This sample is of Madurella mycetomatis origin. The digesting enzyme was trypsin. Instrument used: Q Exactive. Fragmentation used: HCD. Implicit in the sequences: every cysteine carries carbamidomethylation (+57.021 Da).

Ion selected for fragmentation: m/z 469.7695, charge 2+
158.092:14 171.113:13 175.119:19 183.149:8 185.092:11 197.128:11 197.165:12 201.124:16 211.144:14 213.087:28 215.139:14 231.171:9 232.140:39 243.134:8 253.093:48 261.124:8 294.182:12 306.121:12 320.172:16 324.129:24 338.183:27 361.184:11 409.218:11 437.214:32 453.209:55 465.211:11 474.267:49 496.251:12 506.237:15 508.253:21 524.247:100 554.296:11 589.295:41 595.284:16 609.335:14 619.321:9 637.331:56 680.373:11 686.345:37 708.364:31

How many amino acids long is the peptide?
A total of 9 residues.

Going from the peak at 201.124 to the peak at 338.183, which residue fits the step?
The gap is 137.059, which matches histidine (H), residue mass 137.059.

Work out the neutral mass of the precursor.
Taking the proton mass 1.00728 off the m/z and then multiplying by 2 gives 937.524 Da.

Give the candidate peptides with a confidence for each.
SLHDALAVL
Assignment confidence: very high
Close rivals: none

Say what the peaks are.
201.124  b2+
231.171  y2+
320.172  b3-H2O+
324.129  int(HDA)
338.183  b3+
437.214  int(LHDA)
453.209  b4+
496.251  a5+
506.237  b5-H2O+
524.247  b5+
609.335  a6+
619.321  b6-H2O+
637.331  b6+
680.373  a7+
708.364  b7+

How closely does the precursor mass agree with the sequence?
A theoretical m/z of 469.7689 puts the error at +1.2 ppm.

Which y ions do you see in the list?
y2.